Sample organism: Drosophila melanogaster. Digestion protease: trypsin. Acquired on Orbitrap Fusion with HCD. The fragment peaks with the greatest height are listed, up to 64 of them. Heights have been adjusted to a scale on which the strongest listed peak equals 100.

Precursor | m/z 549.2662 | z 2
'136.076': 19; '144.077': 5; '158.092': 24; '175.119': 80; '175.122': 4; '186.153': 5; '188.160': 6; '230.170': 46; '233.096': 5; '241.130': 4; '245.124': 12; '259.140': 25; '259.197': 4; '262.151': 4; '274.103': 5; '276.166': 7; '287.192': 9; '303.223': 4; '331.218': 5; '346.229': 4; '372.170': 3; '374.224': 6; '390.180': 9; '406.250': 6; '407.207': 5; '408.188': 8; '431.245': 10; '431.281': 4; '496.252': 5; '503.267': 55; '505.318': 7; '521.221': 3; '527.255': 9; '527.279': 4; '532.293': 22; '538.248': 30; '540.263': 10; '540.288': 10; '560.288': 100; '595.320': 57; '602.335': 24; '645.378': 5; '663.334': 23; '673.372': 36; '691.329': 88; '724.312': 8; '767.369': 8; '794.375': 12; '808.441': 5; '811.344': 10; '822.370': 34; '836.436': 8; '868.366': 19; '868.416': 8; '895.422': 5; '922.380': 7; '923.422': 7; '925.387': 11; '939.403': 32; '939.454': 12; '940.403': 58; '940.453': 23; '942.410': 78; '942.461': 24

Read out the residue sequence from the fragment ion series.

A precursor at m/z 549.2662 with charge 2+ means a neutral mass of 1096.518 Da.

The y series is read from the C-terminus and starts from water plus a proton (19.018):
y1 175.119: +156.101 = R
y2 276.166: +101.047 = T
y3 407.207: +131.041 = M
y4 538.248: +131.041 = M
y 724.312: +186.064 = tentatively W, or A + D, or E + G, order unknown
y 811.344: +87.032 = S
From the final y ion to the whole peptide (MH+): 286.18 = G with the terminal +229.16

Here is the b series, read from the N-terminus and starting from a proton (1.007):
b1 287.192: +286.185 = G with the terminal +229.16
b2 374.224: +87.032 = S
b3 431.245: +57.021 = G
b4 560.288: +129.043 = E
b5 691.329: +131.041 = M
b6 822.370: +131.041 = M
b7 923.422: +101.052 = T
Remainder from the last b ion to MH+ minus water: 156.09 = R

The peptide matched here is (+229.16)-GSGEMMTR; its mass is calculated as 1096.521 Da.

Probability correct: 0.99
What each peak is:
560.288: b4
691.329: b5
175.119: y1
230.170: tag ion
822.370: b6
538.248: y4
259.140: y2-NH3
158.092: y1-NH3
663.334: a5
532.293: a4
794.375: a6
540.263: p-H2O 2+
431.245: b3
811.344: y7
390.180: y3-NH3
287.192: b1
724.312: y6
276.166: y2
923.422: b7
374.224: b2
895.422: a7
407.207: y3
274.103: int SGE
259.197: a1
346.229: a2
521.221: y4-NH3
Probable co-eluting peptide: (+229.16)-TGDVAYSR, charge 2, m/z 549.29; its peaks: y2 262.151, y4 496.252, b3 503.267, y5 595.320, b4 602.335, b5 673.372, y7 767.369, b6 836.436